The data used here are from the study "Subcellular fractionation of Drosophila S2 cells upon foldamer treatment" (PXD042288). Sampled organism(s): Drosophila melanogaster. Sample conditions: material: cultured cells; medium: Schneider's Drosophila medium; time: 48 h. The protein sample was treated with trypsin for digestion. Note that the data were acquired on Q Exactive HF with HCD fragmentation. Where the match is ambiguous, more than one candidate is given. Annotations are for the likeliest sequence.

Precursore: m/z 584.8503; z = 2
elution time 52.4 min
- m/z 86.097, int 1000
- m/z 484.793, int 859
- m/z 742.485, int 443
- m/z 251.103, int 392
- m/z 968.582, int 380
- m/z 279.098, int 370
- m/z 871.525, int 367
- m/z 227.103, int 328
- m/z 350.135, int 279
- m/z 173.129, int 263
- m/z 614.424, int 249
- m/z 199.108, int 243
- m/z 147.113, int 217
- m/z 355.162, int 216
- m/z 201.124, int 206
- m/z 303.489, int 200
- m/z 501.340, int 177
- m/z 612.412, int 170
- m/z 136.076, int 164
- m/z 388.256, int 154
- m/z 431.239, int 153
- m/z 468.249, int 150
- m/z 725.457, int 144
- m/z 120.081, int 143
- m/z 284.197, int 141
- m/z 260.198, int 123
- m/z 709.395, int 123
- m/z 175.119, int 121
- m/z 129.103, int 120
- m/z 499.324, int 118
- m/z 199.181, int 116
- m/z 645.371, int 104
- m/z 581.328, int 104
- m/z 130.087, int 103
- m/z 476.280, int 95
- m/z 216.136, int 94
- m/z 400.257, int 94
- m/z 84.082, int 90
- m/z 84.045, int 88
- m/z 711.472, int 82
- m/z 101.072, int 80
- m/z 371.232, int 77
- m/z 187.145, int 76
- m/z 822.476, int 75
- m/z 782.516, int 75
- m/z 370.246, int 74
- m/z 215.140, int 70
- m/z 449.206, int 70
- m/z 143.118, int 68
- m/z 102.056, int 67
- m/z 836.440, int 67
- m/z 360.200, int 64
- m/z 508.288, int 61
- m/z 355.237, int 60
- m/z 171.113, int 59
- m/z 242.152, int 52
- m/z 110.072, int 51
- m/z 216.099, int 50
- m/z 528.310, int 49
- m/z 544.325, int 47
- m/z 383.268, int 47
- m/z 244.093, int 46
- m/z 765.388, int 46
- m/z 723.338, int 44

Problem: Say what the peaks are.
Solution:
147.113 → y1 +K
260.198 → y2 +I
388.256 → y3 +Q
501.340 → y4 +I
614.424 → y5 +L
742.485 → y6 +Q
871.525 → y7 +E
968.582 → y8 +P
484.793 → y8++
528.310 → y9++ +S
201.124 → b2 +LS
129.103 → y1-H2O
130.087 → y1-NH3
370.246 → y3-H2O
371.232 → y3-NH3
725.457 → y6-NH3
476.280 → y8-NH3++
173.129 → a2
199.108 → int PE-CO
227.103 → int PE
242.152 → int QL
355.162 → int PEQ
355.237 → int QLI
468.249 → int PEQL
581.328 → int PEQLI
84.045 → E-H2O immonium
84.082 → K-NH3 immonium
86.097 → L/I immonium
101.072 → Q immonium
102.056 → E immonium

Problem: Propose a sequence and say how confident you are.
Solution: LSPEQLIQIK (0.99)